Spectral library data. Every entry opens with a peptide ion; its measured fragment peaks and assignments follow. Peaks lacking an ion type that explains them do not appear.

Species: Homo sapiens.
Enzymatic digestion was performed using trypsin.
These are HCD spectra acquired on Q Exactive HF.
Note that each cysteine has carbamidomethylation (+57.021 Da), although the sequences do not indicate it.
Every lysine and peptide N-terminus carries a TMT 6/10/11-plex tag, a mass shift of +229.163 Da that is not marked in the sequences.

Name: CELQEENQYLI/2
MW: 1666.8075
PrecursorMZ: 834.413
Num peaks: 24
136.076 93 immonium Y
226.082 46 internal-EN-H2O
230.170 44 cleaved tag
231.097 6 internal-EE-CO
240.098 8 internal-QE-H2O
241.082 41 internal-EE-H2O
243.109 19 internal-NQ
244.093 11 internal-EN
245.186 10 y2
258.108 12 internal-QE
259.092 12 internal-EE
372.151 6 internal-ENQ
390.202 14 b1
491.249 16 a2
519.245 83 b2
604.334 16 a3
632.330 100 b3
732.394 18 a4
760.388 89 b4
861.437 14 a5
889.430 58 b5
990.478 7 a6
1018.472 33 b6
1132.515 16 b7
Probability: 99%

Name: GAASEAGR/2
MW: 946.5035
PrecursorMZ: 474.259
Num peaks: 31
112.087 42 immonium R-NH3
157.108 8 y1-H2O
158.092 69 y1-NH3
175.119 100 y1
199.071 7 internal-SE-H2O
215.114 31 y2-NH3
217.082 8 internal-SE
230.170 74 cleaved tag
232.140 7 y2
259.197 7 a1
270.108 7 internal-ASE-H2O
286.151 25 y3-NH3
287.191 21 b1
288.118 10 internal-ASE
303.177 77 y3
330.233 13 a2
358.229 30 b2
401.271 10 a3
429.266 44 b3
465.254 6 precursor-H2O 2+
488.303 13 a4
498.287 15 b4-H2O
516.298 62 b4
519.252 11 y5
590.290 9 y6
617.345 39 a5
627.330 10 b5-H2O
645.340 87 b5
661.325 9 y7
716.378 22 b6
773.399 8 b7
Probability: 99%

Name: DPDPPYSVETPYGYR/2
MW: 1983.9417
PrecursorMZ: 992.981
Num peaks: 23
136.076 20 immonium Y
158.092 4 y1-NH3
175.119 12 y1
230.170 56 cleaved tag
318.145 7 internal-PYG
345.196 75 b1
358.176 4 internal-PPY
378.177 4 y3-NH3
384.154 4 internal-YGY
442.251 5 b2
445.208 7 internal-PPYS
557.277 100 b3
638.293 9 y5-NH3
655.319 14 y5
673.319 7 internal-PPYSVE
756.367 14 y6
984.474 4 y8
1071.512 6 y9
1331.628 6 y11
1410.666 6 y12-H2O
1411.669 8 y12-H2O isotope
1428.678 40 y12
1429.681 51 y12 isotope
Probability: 99%

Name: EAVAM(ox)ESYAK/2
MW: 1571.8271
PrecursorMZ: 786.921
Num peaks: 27
136.076 10 immonium Y
230.170 100 cleaved tag
331.217 25 a1
359.212 49 b1
376.276 44 y1
402.255 15 a2
430.250 65 b2
447.313 23 y2
501.323 35 a3
529.318 45 b3
572.361 3 a4
600.355 33 b4
610.376 15 y3
683.392 13 b5-CH4SO
697.408 25 y4
754.921 69 precursor-CH4SO 2+
808.440 5 y5-H2O
812.435 14 b6-CH4SO
826.451 12 y5
899.467 12 b7-CH4SO
909.488 25 y6-CH4SO
980.525 29 y7-CH4SO
1044.519 7 y7
1062.532 6 b8-CH4SO
1079.594 10 y8-CH4SO
1133.568 6 b9-CH4SO
1150.632 13 y9-CH4SO
Probability: 99%

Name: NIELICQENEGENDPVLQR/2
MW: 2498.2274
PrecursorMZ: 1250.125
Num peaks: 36
157.108 2 y1-H2O
158.092 3 y1-NH3
169.133 9 internal-PV-CO
175.119 20 y1
197.128 12 internal-PV
225.123 2 internal-IE-H2O
230.170 28 cleaved tag
242.149 7 internal-LQ
243.134 2 internal-IE
286.151 8 y2-NH3
289.096 3 internal-CQ
303.177 4 y2
310.212 5 internal-PVL
316.218 9 a1
344.213 51 b1
399.234 6 y3-NH3
416.262 5 y3
429.302 15 a2
438.270 3 internal-PVLQ
457.297 19 b2
558.345 11 a3
569.312 3 b3-NH3
586.339 64 b3
595.356 9 y5-NH3
612.382 100 y5
671.429 6 a4
699.423 37 b4
784.511 3 a5
812.506 12 b5
841.452 2 y7
944.543 2 a6
972.538 4 b6
1027.516 5 y9
1270.603 2 y11
1687.732 2 y14
1688.736 2 y14 isotope
Probability: 99%

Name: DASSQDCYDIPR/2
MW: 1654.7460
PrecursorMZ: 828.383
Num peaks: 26
112.087 13 immonium R-NH3
133.043 11 immonium C(cam)
136.076 27 immonium Y
158.092 22 y1-NH3
175.119 92 y1
230.170 98 cleaved tag
255.145 51 y2-NH3
272.172 63 y2
276.065 10 internal-DC
345.197 78 b1
385.256 100 y3
388.239 16 a2
416.234 28 b2
439.128 24 internal-DCY
475.271 12 a3
503.266 28 b3
572.289 7 b4-H2O
590.298 17 b4
718.356 17 b5
823.376 42 y6
833.383 47 b6
965.422 7 a7
993.412 12 b7
1271.504 40 b9
1311.564 15 y11
1312.568 17 y11 isotope
Probability: 99%